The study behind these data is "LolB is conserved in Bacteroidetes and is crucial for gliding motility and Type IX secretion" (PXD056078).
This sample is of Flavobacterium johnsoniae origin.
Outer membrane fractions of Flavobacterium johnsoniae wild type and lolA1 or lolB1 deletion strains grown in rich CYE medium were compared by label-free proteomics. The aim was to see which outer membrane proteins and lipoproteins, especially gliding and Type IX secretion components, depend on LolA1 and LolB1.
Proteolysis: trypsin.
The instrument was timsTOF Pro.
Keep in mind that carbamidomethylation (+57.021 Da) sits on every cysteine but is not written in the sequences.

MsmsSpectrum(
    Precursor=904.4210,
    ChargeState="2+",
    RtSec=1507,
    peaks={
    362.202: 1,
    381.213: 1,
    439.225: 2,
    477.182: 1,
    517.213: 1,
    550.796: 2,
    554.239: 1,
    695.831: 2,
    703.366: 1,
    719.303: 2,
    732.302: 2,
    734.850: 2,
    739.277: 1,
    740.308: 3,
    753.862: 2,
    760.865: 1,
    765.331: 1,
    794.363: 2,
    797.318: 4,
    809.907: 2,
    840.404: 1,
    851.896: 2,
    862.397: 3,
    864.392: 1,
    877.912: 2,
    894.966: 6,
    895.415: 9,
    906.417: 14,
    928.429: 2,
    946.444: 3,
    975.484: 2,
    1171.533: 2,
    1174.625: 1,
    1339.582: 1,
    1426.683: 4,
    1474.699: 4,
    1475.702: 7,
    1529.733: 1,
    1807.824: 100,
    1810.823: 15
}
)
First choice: ETAKECNLPYYEYK
Estimated confidence: very likely, 90%
PTMs: only the fixed ones
Molecular formula: C81H118N18O27S
Precursor error: +7.7 ppm
Share of listed intensity explained: 58%
Backbone bonds with an ion: 6 of 13
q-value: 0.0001
Fragment ions:
439.225,y3
719.303,b6
753.862,y11++
765.331,y5
862.397,y6
895.415,prec-H2O++
928.429,b8-H2O
946.444,b8
975.484,y7
1807.824,prec